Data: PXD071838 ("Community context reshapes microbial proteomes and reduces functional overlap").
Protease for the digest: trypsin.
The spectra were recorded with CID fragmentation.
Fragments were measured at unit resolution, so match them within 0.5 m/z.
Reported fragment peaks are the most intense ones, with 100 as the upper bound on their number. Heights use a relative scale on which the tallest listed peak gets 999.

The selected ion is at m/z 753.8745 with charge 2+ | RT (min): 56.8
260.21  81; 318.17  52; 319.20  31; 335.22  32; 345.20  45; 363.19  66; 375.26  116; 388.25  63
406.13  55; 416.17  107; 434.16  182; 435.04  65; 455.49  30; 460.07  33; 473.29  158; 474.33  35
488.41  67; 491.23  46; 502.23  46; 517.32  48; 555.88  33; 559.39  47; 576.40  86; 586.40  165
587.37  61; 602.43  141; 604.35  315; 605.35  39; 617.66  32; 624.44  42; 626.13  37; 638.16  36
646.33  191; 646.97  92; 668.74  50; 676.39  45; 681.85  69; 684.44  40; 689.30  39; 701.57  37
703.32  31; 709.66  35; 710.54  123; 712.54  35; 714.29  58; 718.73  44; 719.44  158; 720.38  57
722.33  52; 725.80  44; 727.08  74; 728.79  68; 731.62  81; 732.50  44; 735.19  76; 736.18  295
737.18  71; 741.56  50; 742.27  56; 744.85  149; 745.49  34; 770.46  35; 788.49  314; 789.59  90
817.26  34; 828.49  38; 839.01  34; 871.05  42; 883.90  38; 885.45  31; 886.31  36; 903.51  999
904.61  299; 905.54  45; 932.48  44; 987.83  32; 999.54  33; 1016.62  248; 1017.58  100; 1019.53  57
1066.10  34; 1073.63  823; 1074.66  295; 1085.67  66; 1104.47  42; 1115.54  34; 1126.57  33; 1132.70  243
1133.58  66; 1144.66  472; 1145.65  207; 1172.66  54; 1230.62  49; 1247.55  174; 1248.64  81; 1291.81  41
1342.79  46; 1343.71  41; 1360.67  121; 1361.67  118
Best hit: SGAFAGIDGENIDIK [confident, 99%]
Mods: none | Calculated mass: 1505.7362 Da | Intensity explained: 75% | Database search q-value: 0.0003 | Protein's organism: Butyrivibrio fibrisolvens | Observed mass: 1505.734 Da
Assigned peaks: 260.21 y2+, 335.22 a4+, 345.20 b4-H2O+, 363.19 b4+, 375.26 y3+, 416.17 b5-H2O+, 434.16 b5+, 435.04 b5+ isotope, 473.29 b6-H2O+, 474.33 b6-H2O+ isotope, 488.41 y4+, 491.23 b6+, 576.40 a7+, 586.40 b7-H2O+, 587.37 b7-H2O+ isotope, 602.43 y5+, 604.35 b7+, 605.35 b7+ isotope, 646.33 y12++, 710.54 y14++, 719.44 b8+, 720.38 b8+ isotope, 731.62 y6+, 732.50 y6+ isotope, 744.85 parent-H2O++, 770.46 y7-H2O+, 788.49 y7+, 789.59 y7+ isotope, 885.45 y8-H2O+, 903.51 y8+, 904.61 y8+ isotope, 999.54 y9-NH3+, 1016.62 y9+, 1017.58 y9+ isotope, 1019.53 b11+, 1073.63 y10+, 1074.66 y10+ isotope, 1115.54 b12-NH3+, 1126.57 y11-H2O+, 1132.70 b12+, 1133.58 b12+ isotope, 1144.66 y11+, 1145.65 y11+ isotope, 1230.62 b13-NH3+, 1247.55 b13+, 1248.64 b13+ isotope, 1291.81 y12+, 1342.79 b14-H2O+, 1360.67 b14+, 1361.67 b14+ isotope